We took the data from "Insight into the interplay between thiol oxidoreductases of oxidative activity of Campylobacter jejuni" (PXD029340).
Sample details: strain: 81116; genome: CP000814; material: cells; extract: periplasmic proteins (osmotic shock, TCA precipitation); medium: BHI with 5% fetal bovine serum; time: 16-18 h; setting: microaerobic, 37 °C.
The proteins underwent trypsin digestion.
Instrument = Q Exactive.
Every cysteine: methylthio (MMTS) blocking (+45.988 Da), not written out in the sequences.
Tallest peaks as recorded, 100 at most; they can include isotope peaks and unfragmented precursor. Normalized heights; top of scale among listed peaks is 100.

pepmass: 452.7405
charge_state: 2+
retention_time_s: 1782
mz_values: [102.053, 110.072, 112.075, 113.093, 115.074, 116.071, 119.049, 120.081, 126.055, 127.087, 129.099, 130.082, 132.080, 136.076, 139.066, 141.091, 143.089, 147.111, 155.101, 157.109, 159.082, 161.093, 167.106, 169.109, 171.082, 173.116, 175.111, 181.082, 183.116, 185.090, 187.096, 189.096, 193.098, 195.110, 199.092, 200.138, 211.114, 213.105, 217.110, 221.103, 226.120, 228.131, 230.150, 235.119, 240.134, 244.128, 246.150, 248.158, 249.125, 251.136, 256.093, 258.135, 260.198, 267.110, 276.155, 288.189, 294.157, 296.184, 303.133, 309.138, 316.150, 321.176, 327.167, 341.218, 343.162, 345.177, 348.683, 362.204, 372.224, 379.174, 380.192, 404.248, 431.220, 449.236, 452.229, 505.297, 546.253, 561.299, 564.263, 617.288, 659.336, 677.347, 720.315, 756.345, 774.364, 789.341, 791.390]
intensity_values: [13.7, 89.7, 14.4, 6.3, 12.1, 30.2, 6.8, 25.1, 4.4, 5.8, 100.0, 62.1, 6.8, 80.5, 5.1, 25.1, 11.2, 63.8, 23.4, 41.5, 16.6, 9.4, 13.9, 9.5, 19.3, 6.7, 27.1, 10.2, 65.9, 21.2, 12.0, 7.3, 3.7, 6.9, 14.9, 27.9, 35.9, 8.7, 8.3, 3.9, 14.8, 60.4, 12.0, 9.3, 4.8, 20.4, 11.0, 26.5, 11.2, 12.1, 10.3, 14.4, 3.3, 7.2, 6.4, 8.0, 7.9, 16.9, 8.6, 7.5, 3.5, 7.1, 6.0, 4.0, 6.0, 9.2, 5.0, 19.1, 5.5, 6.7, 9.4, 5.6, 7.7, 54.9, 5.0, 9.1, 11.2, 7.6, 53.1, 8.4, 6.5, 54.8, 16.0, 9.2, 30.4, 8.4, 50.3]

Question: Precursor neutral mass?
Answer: Applying (m/z − 1.00728) × 2 yields 903.466 Da.

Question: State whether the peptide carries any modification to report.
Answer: No modifications to list.

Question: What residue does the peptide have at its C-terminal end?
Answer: K, lysine.

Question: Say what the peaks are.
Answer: y1 147.111; y2 248.158; y3 362.204; y4 449.236; y5 564.263; y6 677.347; y7 791.390; b3 341.218; y2-H2O 230.150; y3-NH3 345.177; y4-H2O 431.220; y5-H2O 546.253; y6-H2O 659.336; y7-NH3 774.364; a2 200.138; internal SNT 303.133; internal LDS 316.150; internal NLD 343.162

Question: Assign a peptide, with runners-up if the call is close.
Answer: LNLDSNTK (0.99)

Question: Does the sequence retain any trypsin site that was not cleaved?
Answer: None.

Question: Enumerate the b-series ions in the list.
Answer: b3.

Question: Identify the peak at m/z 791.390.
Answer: The peak at m/z 791.390 belongs to y7, i.e. the last 7 residues (NLDSNTK), charge 1+.

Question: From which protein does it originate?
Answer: 6,7-dimethyl-8-ribityllumazine synthase (ribH, A8FKH0), residues 8 to 15.